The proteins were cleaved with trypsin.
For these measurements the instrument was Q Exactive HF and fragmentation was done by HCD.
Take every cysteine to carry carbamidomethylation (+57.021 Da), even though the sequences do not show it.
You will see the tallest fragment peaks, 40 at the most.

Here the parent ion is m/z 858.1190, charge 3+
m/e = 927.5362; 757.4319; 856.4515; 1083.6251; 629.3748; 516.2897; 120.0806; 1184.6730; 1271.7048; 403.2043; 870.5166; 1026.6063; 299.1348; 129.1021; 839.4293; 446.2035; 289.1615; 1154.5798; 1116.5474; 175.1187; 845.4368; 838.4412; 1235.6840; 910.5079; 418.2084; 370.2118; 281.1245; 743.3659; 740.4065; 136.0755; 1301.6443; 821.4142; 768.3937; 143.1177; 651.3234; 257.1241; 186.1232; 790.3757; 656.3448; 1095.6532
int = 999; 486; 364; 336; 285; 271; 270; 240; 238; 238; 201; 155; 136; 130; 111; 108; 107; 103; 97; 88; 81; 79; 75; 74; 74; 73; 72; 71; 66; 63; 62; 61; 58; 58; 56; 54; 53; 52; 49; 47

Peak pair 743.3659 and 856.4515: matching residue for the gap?
The residue matching the gap of 113.0856 is leucine or isoleucine (L/I), residue mass 113.0841.

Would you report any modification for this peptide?
Nope.

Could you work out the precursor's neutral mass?
Evaluating 3 × (m/z − 1.00728) gives 2571.335 Da.

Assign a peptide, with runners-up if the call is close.
GKLDNQSLPSNFSTGVGIQLLNNR, confident, 99%

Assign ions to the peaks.
120.08 → immonium F
175.12 → y1
186.12 → b2
281.12 → internal PSN-18
289.16 → y2
299.13 → internal PSN
403.20 → y3
446.20 → internal PSNF
516.29 → y4
629.37 → y5
651.32 → b12^2
740.41 → y6-17
743.37 → b7
757.43 → y6
838.44 → b8-18
839.43 → b8-17
856.45 → b8
870.52 → y7
910.51 → y8-17
927.54 → y8
1026.61 → y9
1083.63 → y10
1154.58 → b11
1184.67 → y11
1271.70 → y12
1301.64 → b12

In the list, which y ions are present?
y1, y2, y3, y4, y5, y6, y7, y8, y9, y10, y11 and y12.

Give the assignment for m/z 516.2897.
m/z 516.2897 is identified as y4, representing the last 4 residues (LNNR), charge 1+.